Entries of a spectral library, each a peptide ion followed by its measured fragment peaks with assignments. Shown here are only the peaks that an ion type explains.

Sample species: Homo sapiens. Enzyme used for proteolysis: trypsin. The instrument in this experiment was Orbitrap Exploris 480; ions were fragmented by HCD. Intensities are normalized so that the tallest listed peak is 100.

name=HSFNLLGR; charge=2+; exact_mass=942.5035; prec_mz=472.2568
110.071; 100% immonium H / 112.086; 2% immonium R-NH3 / 120.080; 5% immonium F /
158.091; 3% y1-NH3 / 175.118; 10% y1 / 197.102; 6% a2 /
200.138; 1% int. NL-CO / 207.087; 1% b2-H2O / 207.112; 3% int. SF-CO /
215.112; 2% y2-NH3 / 225.097; 19% b2 / 228.132; 1% int. NL /
232.140; 3% y2 / 235.107; 1% int. SF / 262.117; 2% int. FN /
328.198; 3% y3-NH3 / 345.220; 3% y3 / 349.150; 3% int. SFN /
375.202; 2% int. FNL / 458.307; 3% y4 / 462.234; 3% int. SFNL /
463.250; 12% parent-H2O²⁺ / 555.323; 2% y5-NH3 / 571.297; 1% a5 /
572.348; 8% y5 / 599.291; 2% b5 / 694.368; 2% b6-H2O /
719.416; 26% y6 / 788.440; 3% y7-H2O / 789.428; 2% y7-NH3 /
806.447; 52% y7
$$$$
Confidence: 99%

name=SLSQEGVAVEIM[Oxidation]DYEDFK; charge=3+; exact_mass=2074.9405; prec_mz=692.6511
120.080; 65% immonium F / 129.102; 33% y1-H2O / 130.086; 15% y1-NH3 /
136.075; 28% immonium Y / 147.112; 31% y1 / 173.128; 100% a2 /
201.123; 40% b2 / 228.133; 11% int. GVA / 276.168; 10% y2-H2O /
294.179; 43% y2 / 345.140; 10% int. SQE / 409.207; 17% y3 /
538.250; 17% y4 / 683.324; 12% b7-H2O / 754.363; 13% b8-H2O /
772.378; 15% b8 / 816.335; 41% y6 / 899.373; 28% y7-CH4SO /
963.370; 44% y7 / 1012.458; 20% y8-CH4SO / 1076.458; 17% y8 /
1141.506; 11% y9-CH4SO / 1205.510; 14% y9
$$$$
Confidence: 99%

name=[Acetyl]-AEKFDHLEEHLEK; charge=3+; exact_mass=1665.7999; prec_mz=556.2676
110.071; 87% immonium H / 114.054; 19% b1 / 120.080; 32% immonium F /
129.102; 100% y1-H2O / 130.086; 40% y1-NH3 / 147.112; 51% y1 /
258.143; 20% y2-H2O / 276.155; 11% y2 / 385.679; 22% b6²⁺ /
396.150; 8% int. EEH / 509.234; 10% int. HLEE / 526.298; 10% y4 /
639.791; 19% b10²⁺ / 648.809; 9% y10²⁺ / 649.305; 11% y10²⁺ isotope /
655.338; 9% y5 / 768.371; 9% y12-H2O²⁺ / 777.390; 16% y12²⁺ /
784.377; 18% y6 / 897.457; 14% y7 / 1141.508; 12% b9
$$$$
Confidence: 90%

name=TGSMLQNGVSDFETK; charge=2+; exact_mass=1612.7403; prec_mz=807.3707
120.080; 15% immonium F / 129.101; 38% y1-H2O / 130.085; 16% y1-NH3 /
147.112; 40% y1 / 159.076; 28% b2 / 187.107; 14% int. VS /
203.101; 28% int. ET-CO / 213.086; 88% int. ET-H2O / 219.079; 16% int. SM /
228.096; 43% b3-H2O / 231.096; 32% int. ET / 246.107; 96% b3 /
248.159; 52% y2 / 349.152; 16% a4 / 359.137; 36% b4-H2O /
359.190; 26% y3-H2O / 377.147; 22% b4 / 377.201; 16% y3 /
462.236; 23% a5 / 472.220; 23% b5-H2O / 490.232; 17% b5 /
524.271; 40% y4 / 726.326; 82% y6 / 825.394; 16% y7 /
882.414; 80% y8 / 979.440; 19% y9-NH3 / 996.455; 100% y9 /
1106.504; 23% y10-H2O / 1107.496; 87% y10-NH3 / 1124.510; 52% y10 /
1237.596; 48% y11
$$$$
Confidence: 99%